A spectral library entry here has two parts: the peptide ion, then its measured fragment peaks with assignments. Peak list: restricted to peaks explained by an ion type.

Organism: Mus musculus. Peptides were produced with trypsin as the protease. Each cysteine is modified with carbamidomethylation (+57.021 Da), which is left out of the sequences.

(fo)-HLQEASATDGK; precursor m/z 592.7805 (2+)
110.071	39	immonium H
129.102	52	y1-H2O
130.087	12	y1-NH3
138.066	9	a1
147.113	22	y1
166.061	100	b1
173.092	5	int(AT)
186.124	7	y2-H2O
204.134	48	y2
251.150	25	a2
258.109	4	int(QE)
261.133	10	b2-H2O
279.145	37	b2
319.161	17	y3
389.194	6	b3-H2O
407.203	19	b3
420.207	16	y4
491.241	5	y5
536.244	13	b4
578.275	16	y6
583.774	45	precursor-H2O++
589.275	4	b5-H2O
607.287	6	b5
649.314	21	y7
676.310	8	b6-H2O
747.344	6	b7-H2O
760.349	7	y8-H2O
778.354	23	y8
888.409	5	y9-H2O
889.389	21	y9-NH3
906.411	24	y9
1019.494	18	y10
Probability: 0.90

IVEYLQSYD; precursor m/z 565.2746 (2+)
101.071	8	immonium Q
102.055	3	immonium E
116.034	2	y1-H2O
134.045	13	y1
136.076	100	immonium Y
185.165	24	a2
198.087	7	int(QS-H2O)
201.123	6	int(VE-CO)
213.160	17	b2
216.098	4	int(QS)
223.108	29	int(SY-CO)
229.118	6	int(VE)
242.150	7	int(LQ)
249.159	4	int(YL-CO)
251.102	11	int(SY)
265.118	4	int(EY-CO)
277.155	5	int(YL)
293.113	8	int(EY)
297.108	13	y2
311.171	4	int(LQS-H2O)
329.184	3	int(LQS)
342.202	13	b3
388.186	4	int(EYL-H2O)
392.181	7	int(VEY)
405.213	5	int(YLQ)
406.197	6	int(EYL)
477.273	6	a4
494.185	3	y4-H2O
505.265	15	b4
534.255	3	int(EYLQ)
590.357	3	a5
618.352	6	b5
Probability: 0.99

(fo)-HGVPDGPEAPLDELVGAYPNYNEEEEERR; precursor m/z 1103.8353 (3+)
110.072	6	immonium H
136.076	4	immonium Y
166.061	13	b1
175.119	8	y1
195.087	10	a2
205.072	8	b2-H2O
223.082	100	b2
227.101	2	int(PE)
270.108	2	int(PDG)
294.155	48	a3
304.140	26	b3-H2O
322.151	47	b3
331.221	5	y2
359.678	3	y5++
516.221	6	b5-H2O
534.229	4	b5
567.242	7	int(PDGPEA)
591.256	3	b6
724.304	2	y11-NH3++
732.817	10	y11++
814.350	5	y12++
878.377	4	y14++
888.385	2	b9
927.909	3	y15++
984.469	4	y16++
996.793	9	y26+++
1039.984	3	y17-H2O++
1040.475	4	y17-NH3++
1048.975	13	y17++
1097.830	18	precursor-H2O+++
1203.050	3	y20-NH3++
1211.567	26	y20++
1247.089	13	y21++
1360.137	8	y23++
1379.651	3	y24-H2O++
1388.634	50	y24++
1446.160	5	y25++
1447.611	3	y11-NH3
1464.654	3	y11
1485.692	7	y26-H2O++
1494.676	79	y26++
Probability: 0.85

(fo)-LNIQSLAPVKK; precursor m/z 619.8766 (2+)
101.072	12	immonium Q
114.091	16	a1
129.102	73	y1-H2O
130.086	19	y1-NH3
142.087	15	b1
147.113	30	y1
169.133	17	int(PV-CO)
183.111	9	int(SL-H2O)
197.128	17	int(PV)
201.123	10	int(SL)
228.134	15	a2
256.129	100	b2
275.207	21	y2
325.223	27	int(PVK)
341.218	38	a3
369.213	42	b3
427.257	9	y8-NH3++
471.329	70	y4
542.366	29	y5
566.292	16	b5-H2O
584.299	9	b5
655.449	18	y6
742.483	74	y7
852.536	13	y8-H2O
853.515	38	y8-NH3
870.542	49	y8
983.624	12	y9
Probability: 0.90